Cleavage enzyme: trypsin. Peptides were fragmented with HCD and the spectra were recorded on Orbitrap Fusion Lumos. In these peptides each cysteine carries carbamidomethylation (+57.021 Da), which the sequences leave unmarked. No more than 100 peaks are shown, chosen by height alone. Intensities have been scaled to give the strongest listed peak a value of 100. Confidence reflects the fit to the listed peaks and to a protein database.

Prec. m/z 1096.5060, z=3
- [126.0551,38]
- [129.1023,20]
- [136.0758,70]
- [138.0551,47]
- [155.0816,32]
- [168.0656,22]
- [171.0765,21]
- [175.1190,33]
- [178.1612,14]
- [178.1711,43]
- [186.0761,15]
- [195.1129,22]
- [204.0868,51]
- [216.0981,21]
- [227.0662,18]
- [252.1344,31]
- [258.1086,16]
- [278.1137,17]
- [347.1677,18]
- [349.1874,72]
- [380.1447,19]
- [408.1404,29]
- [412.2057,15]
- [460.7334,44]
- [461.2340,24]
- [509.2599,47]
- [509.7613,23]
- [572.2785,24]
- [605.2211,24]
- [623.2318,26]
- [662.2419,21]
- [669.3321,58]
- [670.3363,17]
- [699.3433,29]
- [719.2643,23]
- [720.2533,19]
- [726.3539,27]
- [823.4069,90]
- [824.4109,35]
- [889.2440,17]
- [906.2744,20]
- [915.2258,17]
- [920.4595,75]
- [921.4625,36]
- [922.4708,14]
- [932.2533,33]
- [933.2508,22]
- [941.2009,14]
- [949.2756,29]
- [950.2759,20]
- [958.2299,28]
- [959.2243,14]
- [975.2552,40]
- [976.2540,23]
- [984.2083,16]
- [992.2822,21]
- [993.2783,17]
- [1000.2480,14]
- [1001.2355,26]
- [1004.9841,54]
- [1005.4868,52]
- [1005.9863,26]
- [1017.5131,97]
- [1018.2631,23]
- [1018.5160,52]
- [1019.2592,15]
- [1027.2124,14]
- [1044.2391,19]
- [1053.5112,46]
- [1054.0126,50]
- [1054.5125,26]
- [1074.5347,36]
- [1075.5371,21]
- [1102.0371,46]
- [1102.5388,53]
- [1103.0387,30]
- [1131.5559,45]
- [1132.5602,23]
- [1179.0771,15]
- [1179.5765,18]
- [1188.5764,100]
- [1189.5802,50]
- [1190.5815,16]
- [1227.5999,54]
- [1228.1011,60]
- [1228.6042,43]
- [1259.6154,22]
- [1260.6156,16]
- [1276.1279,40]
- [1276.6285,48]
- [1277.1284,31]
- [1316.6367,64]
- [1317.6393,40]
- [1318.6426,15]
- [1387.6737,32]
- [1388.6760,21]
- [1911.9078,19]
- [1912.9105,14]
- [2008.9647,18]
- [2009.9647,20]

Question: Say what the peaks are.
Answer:
ion	m/z
imm Y	136.0758
int. GP	155.0816
y1	175.1190
int. PP	195.1129
int. NT	216.0981
b2-H2O	227.0662
int. GPP	252.1344
int. YN	278.1137
y3	347.1677
int. GPPP	349.1874
a3	380.1447
b3	408.1404
y9++	412.2057
y10++	460.7334
y10++ M+1	461.2340
y11++	509.2599
y11++ M+1	509.7613
y6	572.2785
b5-H2O	605.2211
b5	623.2318
b6-H2O	662.2419
y7	669.3321
y7 M+1	670.3363
b7-H2O	719.2643
b7-NH3	720.2533
y8	726.3539
y9	823.4069
y9 M+1	824.4109
y10	920.4595
y10 M+1	921.4625
y10 M+2	922.4708
y26++	1004.9841
y26++ M+1	1005.4868
y26++ M+2	1005.9863
y11	1017.5131
y11 M+1	1018.5160
y27++	1053.5112
y27++ M+1	1054.0126
y27++ M+2	1054.5125
y12	1074.5347
y12 M+1	1075.5371
y28++	1102.0371
y28++ M+1	1102.5388
y28++ M+2	1103.0387
y13	1131.5559
y13 M+1	1132.5602
y30++	1179.0771
y30++ M+1	1179.5765
y14	1188.5764
y14 M+1	1189.5802
y14 M+2	1190.5815
y31++	1227.5999
y31++ M+1	1228.1011
y31++ M+2	1228.6042
y15	1259.6154
y15 M+1	1260.6156
y32++	1276.1279
y32++ M+1	1276.6285
y32++ M+2	1277.1284
y16	1316.6367
y16 M+1	1317.6393
y16 M+2	1318.6426
y17	1387.6737
y17 M+1	1388.6760
y25	1911.9078
y25 M+1	1912.9105
y26	2008.9647
y26 M+1	2009.9647

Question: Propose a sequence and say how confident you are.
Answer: [+42.0106]-SDYNTGGPPPGPPPPAGGGGGAAGAGGGPPPGPPGAGDR, firm

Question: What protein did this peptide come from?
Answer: Far upstream element-binding protein 2 (Khsrp, Q3U0V1, Mus musculus), residues 2 to 40.

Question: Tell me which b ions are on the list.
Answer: b3 and b5.

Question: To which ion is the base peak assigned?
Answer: The peak at m/z 1188.5764 is the ion y14, which here means the last 14 residues (GGGPPPGPPGAGDR), charge 1+.